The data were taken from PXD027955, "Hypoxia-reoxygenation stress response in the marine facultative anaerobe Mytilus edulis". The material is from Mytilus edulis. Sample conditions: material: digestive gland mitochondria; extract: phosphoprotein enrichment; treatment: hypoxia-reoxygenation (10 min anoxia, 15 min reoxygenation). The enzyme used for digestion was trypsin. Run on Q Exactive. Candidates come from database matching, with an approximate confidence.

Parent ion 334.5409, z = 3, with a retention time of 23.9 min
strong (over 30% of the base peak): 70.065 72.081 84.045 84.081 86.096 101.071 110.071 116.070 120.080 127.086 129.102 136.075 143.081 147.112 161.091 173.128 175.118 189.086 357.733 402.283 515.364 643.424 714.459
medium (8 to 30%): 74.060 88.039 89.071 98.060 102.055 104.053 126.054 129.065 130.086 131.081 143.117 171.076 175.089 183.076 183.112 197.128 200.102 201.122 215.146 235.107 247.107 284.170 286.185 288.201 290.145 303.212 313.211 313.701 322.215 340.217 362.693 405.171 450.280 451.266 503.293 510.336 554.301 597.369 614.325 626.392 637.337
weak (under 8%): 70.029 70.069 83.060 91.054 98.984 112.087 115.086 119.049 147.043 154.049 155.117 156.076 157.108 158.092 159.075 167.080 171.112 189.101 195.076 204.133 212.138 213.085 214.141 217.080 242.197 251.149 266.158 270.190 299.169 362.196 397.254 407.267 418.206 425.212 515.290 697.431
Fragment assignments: 175.118 is y1 | 303.212 is y2 | 402.283 is y3 | 515.364 is y4 | 643.424 is y5 | 322.215 is y5(2+) | 714.459 is y6 | 357.733 is y6(2+) | 407.267 is y7(2+) | 189.086 is b2 | 157.108 is y1-H2O | 158.092 is y1-NH3 | 286.185 is y2-NH3 | 626.392 is y5-NH3 | 313.701 is y5-NH3(2+) | 697.431 is y6-NH3 | 171.076 is b2-H2O | 161.091 is a2 | 299.169 is internal VAQ | 72.081 is imm V | 74.060 is imm T | 84.045 is imm Q-NH3 | 84.081 is imm K-NH3 | 86.096 is imm L/I | 101.071 is imm Q | 112.087 is imm R-NH3
Rank 1: STVAQIVKR (0.99)
Molecular formula: C43H80N14O13 | Calculated monoisotopic mass: 1000.6029 Da | Precursor mass error: -2.1 ppm | Matched intensity: 43% | Cleavages seen: 7 of 8 | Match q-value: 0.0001 | Observed mass: 1000.601 Da